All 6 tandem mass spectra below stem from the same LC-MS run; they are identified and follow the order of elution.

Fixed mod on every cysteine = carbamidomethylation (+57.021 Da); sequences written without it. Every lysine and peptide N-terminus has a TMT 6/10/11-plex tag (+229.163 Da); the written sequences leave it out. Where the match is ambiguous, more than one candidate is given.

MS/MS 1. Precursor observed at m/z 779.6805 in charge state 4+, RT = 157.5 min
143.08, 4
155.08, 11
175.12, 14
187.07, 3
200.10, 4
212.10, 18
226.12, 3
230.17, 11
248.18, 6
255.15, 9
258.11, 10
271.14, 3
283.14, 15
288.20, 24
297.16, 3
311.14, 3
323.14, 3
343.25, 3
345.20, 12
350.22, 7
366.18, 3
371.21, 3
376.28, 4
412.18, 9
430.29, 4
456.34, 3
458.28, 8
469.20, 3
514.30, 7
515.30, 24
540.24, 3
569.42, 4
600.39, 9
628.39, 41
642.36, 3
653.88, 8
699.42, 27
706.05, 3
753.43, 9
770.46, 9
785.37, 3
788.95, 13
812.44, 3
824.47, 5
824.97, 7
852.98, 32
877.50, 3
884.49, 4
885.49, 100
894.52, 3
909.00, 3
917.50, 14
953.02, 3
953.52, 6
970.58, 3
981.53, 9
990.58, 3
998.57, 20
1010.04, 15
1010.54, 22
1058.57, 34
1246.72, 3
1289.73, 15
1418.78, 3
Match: DLGLAADLPGGAEGAAAQPQAVLRQPELR isolated at M+2, 99%
Molecular formula: C132[13C]4H226N39[15N]O43
Peaks accounted for: 175.12 = y1+; 288.20 = y2+; 514.30 = y4+; 642.36 = y5+; 653.88 = y11++; 753.43 = y13++; 788.95 = y14++; 824.47 = y15++; 852.98 = y16++; 917.50 = y17++; 953.02 = y18++; 981.53 = y19++; 1010.04 = y20++; 1058.57 = y21++; 706.05 = y21+++; 345.20 = b1+; 458.28 = b2+; 515.30 = b3+; 628.39 = b4+; 699.42 = b5+; 770.46 = b6+; 885.49 = b7+; 998.57 = b8+; 894.52 = y7-NH3+; 1289.73 = y11-NH3+; 430.29 = a2+; 600.39 = a4+; 970.58 = a8+; 143.08 = int(AA); 155.08 = int(PG); 187.07 = int(AD); 200.10 = int(AQ); 212.10 = int(PGG); 226.12 = int(QP); 258.11 = int(AAD); 271.14 = int(AAQ); 283.14 = int(PGGA); 297.16 = int(AQP); 412.18 = int(PGGAE); 469.20 = int(PGGAEG); 230.17 = cleaved tag; 824.97 = y15++ iso1; 953.52 = y18++ iso1; 1010.54 = y20++ iso1

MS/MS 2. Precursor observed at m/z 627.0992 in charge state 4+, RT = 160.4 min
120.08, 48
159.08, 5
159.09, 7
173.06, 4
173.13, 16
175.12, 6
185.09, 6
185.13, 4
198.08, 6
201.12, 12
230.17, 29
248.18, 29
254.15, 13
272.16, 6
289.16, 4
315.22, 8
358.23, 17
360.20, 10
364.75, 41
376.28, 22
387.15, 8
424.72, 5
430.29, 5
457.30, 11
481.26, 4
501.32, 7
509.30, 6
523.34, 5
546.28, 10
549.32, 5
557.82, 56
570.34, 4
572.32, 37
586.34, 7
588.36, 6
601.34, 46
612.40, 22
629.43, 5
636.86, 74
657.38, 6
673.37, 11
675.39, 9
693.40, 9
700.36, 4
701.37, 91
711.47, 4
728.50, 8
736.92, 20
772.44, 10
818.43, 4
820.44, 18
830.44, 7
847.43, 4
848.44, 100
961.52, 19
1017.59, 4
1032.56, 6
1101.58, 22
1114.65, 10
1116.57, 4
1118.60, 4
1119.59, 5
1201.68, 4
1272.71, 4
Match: QVDEFLASIASPSSDVPRK isolated at M+1, 99%
Molecular formula: C105[13C]8H184N26[15N]2O35
Peaks accounted for: 376.28 = y1+; 629.43 = y3+; 315.22 = y3++; 728.50 = y4+; 364.75 = y4++; 1017.59 = y7+; 509.30 = y7++; 1114.65 = y8+; 557.82 = y8++; 1201.68 = y9+; 601.34 = y9++; 1272.71 = y10+; 636.86 = y10++; 693.40 = y11++; 736.92 = y12++; 772.44 = y13++; 358.23 = b1+; 457.30 = b2+; 572.32 = b3+; 701.37 = b4+; 848.44 = b5+; 961.52 = b6+; 1032.56 = b7+; 1119.59 = b8+; 612.40 = y3-NH3+; 711.47 = y4-NH3+; 549.32 = y8-NH3++; 1101.58 = b8-H2O+; 673.37 = a4+; 820.44 = a5+; 159.08 = int(AS); 173.13 = int(SI-CO); 185.09 = int(SP); 185.13 = int(LA); 201.12 = int(SI); 254.15 = int(LAS-H2O); 272.16 = int(LAS); 387.15 = int(PSSD); 120.08 = imm F; 230.17 = cleaved tag

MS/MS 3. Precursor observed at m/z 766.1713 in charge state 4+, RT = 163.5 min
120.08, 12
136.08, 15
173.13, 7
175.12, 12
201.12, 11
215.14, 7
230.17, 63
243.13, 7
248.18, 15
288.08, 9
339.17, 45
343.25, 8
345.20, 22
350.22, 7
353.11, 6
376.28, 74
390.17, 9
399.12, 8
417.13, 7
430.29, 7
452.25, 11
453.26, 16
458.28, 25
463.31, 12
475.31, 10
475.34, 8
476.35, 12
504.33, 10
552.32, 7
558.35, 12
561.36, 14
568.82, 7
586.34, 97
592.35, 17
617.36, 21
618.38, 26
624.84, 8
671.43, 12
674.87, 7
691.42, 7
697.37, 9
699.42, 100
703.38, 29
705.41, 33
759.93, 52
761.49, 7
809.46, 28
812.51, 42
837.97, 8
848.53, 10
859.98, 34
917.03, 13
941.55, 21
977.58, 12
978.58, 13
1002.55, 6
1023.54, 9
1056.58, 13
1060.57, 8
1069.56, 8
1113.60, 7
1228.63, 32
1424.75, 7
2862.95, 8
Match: DLQLLEDGDLTVIGDRGTTLSGGQK isolated at M+2, 99%
Molecular formula: C125[13C]8H225N33[15N]2O46
Peaks accounted for: 376.28 = y1+; 504.33 = y2+; 561.36 = y3+; 618.38 = y4+; 705.41 = y5+; 617.36 = y10++; 674.87 = y11++; 703.38 = y12++; 759.93 = y13++; 809.46 = y14++; 859.98 = y15++; 1002.55 = y18++; 345.20 = b1+; 458.28 = b2+; 586.34 = b3+; 699.42 = b4+; 812.51 = b5+; 941.55 = b6+; 1056.58 = b7+; 1113.60 = b8+; 1228.63 = b9+; 1424.75 = b11-H2O+; 430.29 = a2+; 558.35 = a3+; 671.43 = a4+; 173.13 = int(TV-CO); 201.12 = int(TV); 215.14 = int(LT); 243.13 = int(LE); 288.08 = int(DGD); 417.13 = int(EDGD); 230.17 = cleaved tag

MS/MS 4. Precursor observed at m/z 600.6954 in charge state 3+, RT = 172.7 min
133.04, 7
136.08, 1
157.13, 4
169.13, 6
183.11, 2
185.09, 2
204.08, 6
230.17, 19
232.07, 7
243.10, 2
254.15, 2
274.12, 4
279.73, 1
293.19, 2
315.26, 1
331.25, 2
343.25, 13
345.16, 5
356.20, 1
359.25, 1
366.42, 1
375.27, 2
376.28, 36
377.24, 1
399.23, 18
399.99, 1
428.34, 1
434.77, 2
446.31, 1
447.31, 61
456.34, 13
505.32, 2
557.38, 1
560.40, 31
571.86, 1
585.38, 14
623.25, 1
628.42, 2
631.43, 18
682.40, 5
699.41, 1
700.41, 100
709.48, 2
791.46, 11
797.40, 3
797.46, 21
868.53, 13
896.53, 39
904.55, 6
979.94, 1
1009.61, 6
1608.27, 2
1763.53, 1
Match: LLEDPVLCALAK, 99%
Molecular formula: C76[13C]8H144N16[15N]2O22S
Peaks accounted for: 376.28 = y1+; 447.31 = y2+; 560.40 = y3+; 631.43 = y4+; 791.46 = y5+; 904.55 = y6+; 343.25 = b1+; 456.34 = b2+; 585.38 = b3+; 700.41 = b4+; 797.46 = b5+; 896.53 = b6+; 1009.61 = b7+; 359.25 = y1-NH3+; 682.40 = b4-H2O+; 315.26 = a1+; 428.34 = a2+; 557.38 = a3+; 868.53 = a6+; 204.08 = int(CA-CO); 232.07 = int(CA); 274.12 = int(LC); 345.16 = int(LCA); 133.04 = imm C(cam); 230.17 = cleaved tag

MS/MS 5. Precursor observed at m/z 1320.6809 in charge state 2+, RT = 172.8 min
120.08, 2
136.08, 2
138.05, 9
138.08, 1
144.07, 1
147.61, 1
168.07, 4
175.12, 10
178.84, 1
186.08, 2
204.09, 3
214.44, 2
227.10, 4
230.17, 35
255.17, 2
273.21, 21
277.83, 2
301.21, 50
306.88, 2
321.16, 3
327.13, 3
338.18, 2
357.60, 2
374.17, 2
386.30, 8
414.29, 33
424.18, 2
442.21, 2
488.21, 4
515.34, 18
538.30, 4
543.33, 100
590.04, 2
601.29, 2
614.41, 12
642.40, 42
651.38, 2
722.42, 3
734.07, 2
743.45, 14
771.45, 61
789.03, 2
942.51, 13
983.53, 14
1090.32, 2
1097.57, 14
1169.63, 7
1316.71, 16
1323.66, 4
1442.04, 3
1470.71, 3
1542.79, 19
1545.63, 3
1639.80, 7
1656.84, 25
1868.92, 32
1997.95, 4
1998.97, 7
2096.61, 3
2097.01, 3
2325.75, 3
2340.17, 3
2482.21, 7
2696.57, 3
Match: ALEVEPDNPEFNIGYAITVYR isolated at M+1, 99%
Molecular formula: C118[13C]4H184N27[15N]O37
Peaks accounted for: 175.12 = y1+; 338.18 = y2+; 538.30 = y4+; 651.38 = y5+; 722.42 = y6+; 942.51 = y8+; 1169.63 = y10+; 1316.71 = y11+; 1542.79 = y13+; 1656.84 = y14+; 1868.92 = y16+; 1997.95 = y17+; 301.21 = b1+; 414.29 = b2+; 543.33 = b3+; 642.40 = b4+; 771.45 = b5+; 983.53 = b7+; 1097.57 = b8+; 1323.66 = b10+; 321.16 = y2-NH3+; 1639.80 = y14-NH3+; 273.21 = a1+; 386.30 = a2+; 515.34 = a3+; 614.41 = a4+; 743.45 = a5+; 227.10 = int(EP); 327.13 = int(PDN); 374.17 = int(PEF); 424.18 = int(PDNP); 488.21 = int(NPEF); 120.08 = imm F; 136.08 = imm Y; 230.17 = cleaved tag; 1998.97 = y17+ iso1

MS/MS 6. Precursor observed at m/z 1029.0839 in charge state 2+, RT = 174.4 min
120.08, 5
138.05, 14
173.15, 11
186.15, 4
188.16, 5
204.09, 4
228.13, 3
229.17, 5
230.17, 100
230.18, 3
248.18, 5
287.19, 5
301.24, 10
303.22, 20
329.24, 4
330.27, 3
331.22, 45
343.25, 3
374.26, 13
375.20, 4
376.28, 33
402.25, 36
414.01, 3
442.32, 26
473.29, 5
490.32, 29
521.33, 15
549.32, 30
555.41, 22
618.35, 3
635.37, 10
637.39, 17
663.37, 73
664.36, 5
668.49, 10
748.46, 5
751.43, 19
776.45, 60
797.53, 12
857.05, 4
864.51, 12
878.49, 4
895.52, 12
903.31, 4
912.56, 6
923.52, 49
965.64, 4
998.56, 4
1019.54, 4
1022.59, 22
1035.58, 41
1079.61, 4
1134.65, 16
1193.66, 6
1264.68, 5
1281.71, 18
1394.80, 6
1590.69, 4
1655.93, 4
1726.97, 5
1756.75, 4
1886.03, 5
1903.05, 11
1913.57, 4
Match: TAFNLFVGNLNFNK, 99%
Molecular formula: C91[13C]8H151N21[15N]2O24
Peaks accounted for: 376.28 = y1+; 490.32 = y2+; 637.39 = y3+; 751.43 = y4+; 864.51 = y5+; 1035.58 = y7+; 1134.65 = y8+; 1281.71 = y9+; 1394.80 = y10+; 331.22 = b1+; 402.25 = b2+; 549.32 = b3+; 663.37 = b4+; 776.45 = b5+; 923.52 = b6+; 1022.59 = b7+; 1079.61 = b8+; 1193.66 = b9+; 473.29 = y2-NH3+; 1264.68 = y9-NH3+; 303.22 = a1+; 374.26 = a2+; 521.33 = a3+; 635.37 = a4+; 748.46 = a5+; 895.52 = a6+; 228.13 = int(NL); 375.20 = int(FNL); 120.08 = imm F; 230.17 = cleaved tag

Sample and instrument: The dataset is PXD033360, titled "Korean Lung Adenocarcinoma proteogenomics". Source species: Homo sapiens. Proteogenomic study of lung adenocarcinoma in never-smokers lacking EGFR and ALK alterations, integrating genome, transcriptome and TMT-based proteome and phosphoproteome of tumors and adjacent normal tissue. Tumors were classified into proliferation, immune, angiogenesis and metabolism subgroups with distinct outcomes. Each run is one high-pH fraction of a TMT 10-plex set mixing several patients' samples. Conditions of this sample: material: lung tissue; clinical group: never-smoker lung adenocarcinoma without EGFR or ALK alteration; extract: tryptic peptides, high-pH reversed-phase fraction, global proteome; fraction: 9. Peptides were generated by digestion with trypsin. The measurements used Q Exactive as the mass spectrometer and HCD for fragmentation.